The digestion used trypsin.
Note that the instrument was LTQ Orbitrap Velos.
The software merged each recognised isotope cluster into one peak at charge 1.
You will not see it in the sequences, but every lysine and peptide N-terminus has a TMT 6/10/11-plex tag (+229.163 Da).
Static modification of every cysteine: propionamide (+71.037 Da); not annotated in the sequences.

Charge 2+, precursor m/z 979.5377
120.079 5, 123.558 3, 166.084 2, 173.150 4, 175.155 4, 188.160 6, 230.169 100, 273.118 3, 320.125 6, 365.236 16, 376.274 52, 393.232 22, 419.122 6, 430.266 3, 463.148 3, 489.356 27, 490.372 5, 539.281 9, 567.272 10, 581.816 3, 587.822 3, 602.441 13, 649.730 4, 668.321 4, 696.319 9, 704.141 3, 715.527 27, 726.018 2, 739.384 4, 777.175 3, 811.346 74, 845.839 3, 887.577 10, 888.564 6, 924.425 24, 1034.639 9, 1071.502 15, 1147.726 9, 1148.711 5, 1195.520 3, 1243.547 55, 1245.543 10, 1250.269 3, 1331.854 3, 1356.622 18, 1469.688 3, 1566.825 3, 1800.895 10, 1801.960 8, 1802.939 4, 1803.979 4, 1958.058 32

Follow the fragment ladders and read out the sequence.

Precursor: m/z 979.5377; charge: 2+; neutral mass: 1957.061 Da.

Starting from water plus a proton (19.018), the y series reads from the C-terminus:
y1 376.274: +357.256 = K(+229.16)
y2 489.356: +113.082 = L/I
y3 602.441: +113.085 = L/I
y4 715.527: +113.086 = L/I
y6 887.577: +172.050 = perhaps D + G (order unknown)
y7 1034.639: +147.062 = F
y8 1147.726: +113.087 = L/I
What remains between the final y ion and the whole peptide (MH+)? 810.34 = a gap of unknown composition

b series, reading in from the N-terminus, initial value a proton (1.007):
b1 393.232: +392.225 = Y with the terminal +229.16
b2 567.272: +174.040 = C(+71.04)
b3 696.319: +129.047 = E
b4 811.346: +115.027 = D
b5 924.425: +113.079 = L/I
b6 1071.502: +147.077 = F
b8 1243.547: +172.045 = perhaps D + G (order unknown)
b9 1356.622: +113.075 = L/I
Last b -> MH+ - H2O (whole peptide): 583.44 = a gap of unknown composition

Reading, N- to C-terminus: YCEDLF<172.045>LLLK (unresolved stretches are given as masses). L = Leu or Ile.

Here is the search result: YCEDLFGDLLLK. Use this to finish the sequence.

The gap of 172.045 is GD, calculated 172.048.
Whole peptide: calculated 1957.064 Da, measured 1957.061.

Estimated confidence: very strong
Marked peaks:
- 376.274: y1
- 489.356: y2
- 602.441: y3
- 715.527: y4
- 887.577: y6
- 1034.639: y7
- 1147.726: y8
- 393.232: b1
- 567.272: b2
- 696.319: b3
- 811.346: b4
- 924.425: b5
- 1071.502: b6
- 1243.547: b8
- 1356.622: b9
- 365.236: a1
- 539.281: a2
- 668.321: a3
- 1958.058: precursor
- 320.125: int(FGD)
- 419.122: int(CED)
- 120.079: imm(F)
- 230.169: tag ion